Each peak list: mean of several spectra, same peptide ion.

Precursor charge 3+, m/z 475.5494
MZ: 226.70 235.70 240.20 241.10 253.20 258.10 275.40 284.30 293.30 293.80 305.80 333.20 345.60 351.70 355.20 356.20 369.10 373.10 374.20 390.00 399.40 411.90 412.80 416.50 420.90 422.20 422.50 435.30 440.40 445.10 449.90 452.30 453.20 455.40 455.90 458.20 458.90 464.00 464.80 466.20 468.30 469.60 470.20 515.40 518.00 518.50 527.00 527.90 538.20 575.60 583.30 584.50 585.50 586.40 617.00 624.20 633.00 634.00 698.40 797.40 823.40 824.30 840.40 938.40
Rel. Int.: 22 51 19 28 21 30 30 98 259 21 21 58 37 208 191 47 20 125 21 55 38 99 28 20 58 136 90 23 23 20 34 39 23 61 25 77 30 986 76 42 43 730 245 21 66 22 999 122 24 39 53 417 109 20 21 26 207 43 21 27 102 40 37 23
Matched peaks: 527.00: y9 2+; 469.60: prec-H2O 3+; 584.50: y10 2+; 293.30: y5 2+; 470.20: y4; 351.70: y9 3+; 633.00: y11 2+; 355.20: b3-H2O; 422.20: y11 3+; 373.10: b3; 823.40: b7-NH3; 333.20: y3; 356.20: b3-H2O isotope; 824.30: b7-NH3 isotope; 399.40: y7 2+; 840.40: b7; 258.10: b2; 797.40: y7; 374.20: b3 isotope
Peptide call: C[+57.0215]PDVRPDDHTGR
Confidence: very strong, 99%
Backbone bonds with an ion: 7 of 11
From protein: Mucin-5B (MUC5B, Q98UI9)
Location: 202-213
Species: Gallus gallus
Order taken from the database: V4-R5, P6-D7, T10-R12

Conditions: The sample under study is from Gallus gallus. Ion dissociation was performed by CID. Fragment tolerance: 0.5 m/z.